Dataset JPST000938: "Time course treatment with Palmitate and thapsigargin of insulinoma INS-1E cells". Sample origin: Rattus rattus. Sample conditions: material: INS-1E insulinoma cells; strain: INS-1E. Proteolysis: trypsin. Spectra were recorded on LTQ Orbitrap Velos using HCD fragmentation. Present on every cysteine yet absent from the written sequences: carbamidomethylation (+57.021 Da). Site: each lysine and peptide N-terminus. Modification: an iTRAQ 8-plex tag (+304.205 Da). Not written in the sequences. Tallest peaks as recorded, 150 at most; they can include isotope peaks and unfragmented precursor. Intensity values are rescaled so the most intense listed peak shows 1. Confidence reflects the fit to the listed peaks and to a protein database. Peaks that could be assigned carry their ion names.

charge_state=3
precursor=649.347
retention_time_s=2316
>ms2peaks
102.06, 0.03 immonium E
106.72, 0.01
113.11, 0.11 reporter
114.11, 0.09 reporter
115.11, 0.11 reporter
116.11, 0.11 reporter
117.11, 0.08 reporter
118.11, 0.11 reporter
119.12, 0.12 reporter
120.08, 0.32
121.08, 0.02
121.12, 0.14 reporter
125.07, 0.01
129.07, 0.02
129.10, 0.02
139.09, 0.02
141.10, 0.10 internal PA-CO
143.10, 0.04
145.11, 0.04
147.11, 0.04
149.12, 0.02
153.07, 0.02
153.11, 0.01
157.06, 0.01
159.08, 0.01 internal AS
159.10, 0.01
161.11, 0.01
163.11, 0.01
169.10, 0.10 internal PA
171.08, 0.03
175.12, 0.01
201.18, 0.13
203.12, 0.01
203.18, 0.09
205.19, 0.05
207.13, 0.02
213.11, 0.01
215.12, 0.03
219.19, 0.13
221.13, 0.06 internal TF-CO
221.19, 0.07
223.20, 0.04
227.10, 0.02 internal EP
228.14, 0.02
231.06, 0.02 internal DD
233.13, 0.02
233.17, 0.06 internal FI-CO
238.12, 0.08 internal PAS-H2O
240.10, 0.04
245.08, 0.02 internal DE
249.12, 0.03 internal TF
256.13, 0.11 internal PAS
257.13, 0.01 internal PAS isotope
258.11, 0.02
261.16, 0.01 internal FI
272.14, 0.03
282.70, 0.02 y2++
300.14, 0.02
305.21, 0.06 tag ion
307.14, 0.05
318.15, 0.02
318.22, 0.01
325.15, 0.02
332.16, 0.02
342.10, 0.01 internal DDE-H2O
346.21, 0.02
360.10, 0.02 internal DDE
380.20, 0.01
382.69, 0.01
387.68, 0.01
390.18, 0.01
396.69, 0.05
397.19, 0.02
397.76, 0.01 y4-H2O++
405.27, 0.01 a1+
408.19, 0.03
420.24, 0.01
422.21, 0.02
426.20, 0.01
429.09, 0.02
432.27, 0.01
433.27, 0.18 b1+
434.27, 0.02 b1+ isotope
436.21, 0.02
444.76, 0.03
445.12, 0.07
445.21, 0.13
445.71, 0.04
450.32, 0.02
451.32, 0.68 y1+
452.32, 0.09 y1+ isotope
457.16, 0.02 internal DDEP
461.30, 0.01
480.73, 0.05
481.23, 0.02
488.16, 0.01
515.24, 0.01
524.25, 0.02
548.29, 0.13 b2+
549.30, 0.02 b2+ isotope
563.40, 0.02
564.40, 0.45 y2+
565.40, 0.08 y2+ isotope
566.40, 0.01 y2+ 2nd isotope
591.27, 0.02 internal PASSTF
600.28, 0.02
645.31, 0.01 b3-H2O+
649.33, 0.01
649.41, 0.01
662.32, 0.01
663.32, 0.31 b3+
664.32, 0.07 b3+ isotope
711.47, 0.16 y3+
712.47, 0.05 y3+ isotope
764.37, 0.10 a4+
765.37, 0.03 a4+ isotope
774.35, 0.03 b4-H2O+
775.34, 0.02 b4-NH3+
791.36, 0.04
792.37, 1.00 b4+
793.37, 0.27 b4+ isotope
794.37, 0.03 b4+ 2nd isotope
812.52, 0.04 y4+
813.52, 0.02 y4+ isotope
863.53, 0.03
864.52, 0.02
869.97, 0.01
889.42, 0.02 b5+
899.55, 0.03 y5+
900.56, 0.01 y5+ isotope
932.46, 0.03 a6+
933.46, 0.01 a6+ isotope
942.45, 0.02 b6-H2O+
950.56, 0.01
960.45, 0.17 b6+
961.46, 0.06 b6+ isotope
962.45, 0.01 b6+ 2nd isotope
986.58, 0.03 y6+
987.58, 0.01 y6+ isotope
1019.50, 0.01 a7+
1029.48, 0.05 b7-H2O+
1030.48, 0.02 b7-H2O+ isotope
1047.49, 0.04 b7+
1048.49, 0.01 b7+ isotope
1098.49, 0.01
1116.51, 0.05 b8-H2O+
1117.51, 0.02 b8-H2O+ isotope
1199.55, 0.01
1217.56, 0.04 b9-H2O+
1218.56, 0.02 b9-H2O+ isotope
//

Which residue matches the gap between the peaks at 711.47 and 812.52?
Subtraction gives 101.05, which matches the residue mass of threonine (T) (101.05).

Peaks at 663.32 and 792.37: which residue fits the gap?
The two peaks differ by 129.05; this matches glutamate (E), residue mass 129.04.

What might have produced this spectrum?
QDDEPASSTFIK
Match confidence: firm, 99%

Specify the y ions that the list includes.
y1, y2, y3, y4, y5 and y6.

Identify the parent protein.
Small ribosomal subunit protein uS15m (Mrps15, Q5XI37, Rattus norvegicus), residues 62 to 73.

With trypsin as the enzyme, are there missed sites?
The peptide contains none.

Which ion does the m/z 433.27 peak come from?
m/z 433.27, ion b1+, the first residue (Q), charge 1+.